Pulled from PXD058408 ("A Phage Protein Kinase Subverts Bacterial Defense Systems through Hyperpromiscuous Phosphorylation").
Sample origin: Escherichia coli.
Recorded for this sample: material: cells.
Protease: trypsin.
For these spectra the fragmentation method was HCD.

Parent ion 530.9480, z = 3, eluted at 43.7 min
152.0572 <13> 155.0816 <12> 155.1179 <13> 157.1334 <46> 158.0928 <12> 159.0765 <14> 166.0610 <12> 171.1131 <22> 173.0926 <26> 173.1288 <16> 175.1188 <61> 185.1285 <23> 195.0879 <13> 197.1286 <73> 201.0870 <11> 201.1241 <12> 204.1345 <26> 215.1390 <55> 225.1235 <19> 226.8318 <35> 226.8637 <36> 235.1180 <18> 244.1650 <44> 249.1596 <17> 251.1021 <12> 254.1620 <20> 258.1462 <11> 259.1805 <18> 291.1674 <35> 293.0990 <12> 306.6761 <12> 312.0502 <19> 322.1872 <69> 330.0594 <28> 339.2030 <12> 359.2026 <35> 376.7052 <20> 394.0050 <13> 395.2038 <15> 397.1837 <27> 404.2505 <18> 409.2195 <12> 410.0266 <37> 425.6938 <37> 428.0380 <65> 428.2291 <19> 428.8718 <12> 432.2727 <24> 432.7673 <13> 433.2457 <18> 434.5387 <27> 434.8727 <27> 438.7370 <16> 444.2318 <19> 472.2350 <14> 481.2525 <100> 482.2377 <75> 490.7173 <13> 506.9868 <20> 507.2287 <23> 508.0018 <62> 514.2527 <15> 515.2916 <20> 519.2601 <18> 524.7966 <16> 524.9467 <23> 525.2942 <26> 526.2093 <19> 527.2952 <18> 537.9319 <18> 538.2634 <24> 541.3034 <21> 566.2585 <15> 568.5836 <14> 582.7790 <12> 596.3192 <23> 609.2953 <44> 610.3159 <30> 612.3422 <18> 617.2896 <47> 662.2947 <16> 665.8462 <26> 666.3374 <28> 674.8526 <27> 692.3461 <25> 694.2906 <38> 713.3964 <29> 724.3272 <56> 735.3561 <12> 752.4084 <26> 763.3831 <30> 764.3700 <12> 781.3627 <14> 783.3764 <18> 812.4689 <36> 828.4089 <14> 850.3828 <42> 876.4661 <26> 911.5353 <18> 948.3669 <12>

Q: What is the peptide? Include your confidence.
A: {"ELENGHVVTAHISGK": "confident, 99%"}

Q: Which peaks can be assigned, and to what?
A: 204.1345 is y2, 291.1674 is y3, 404.2505 is y4, 541.3034 is y5, 612.3422 is y6, 306.6761 is y6++, 713.3964 is y7, 812.4689 is y8, 911.5353 is y9, 524.7966 is y10++, 674.8526 is y13++, 665.8462 is y13-H2O++, 666.3374 is y13-NH3++, 225.1235 is b2-H2O, 526.2093 is b5-NH3, 662.2947 is b6-H2O, 215.1390 is a2, 524.9467 is precursor-H2O+++

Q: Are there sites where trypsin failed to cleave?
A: Zero missed sites.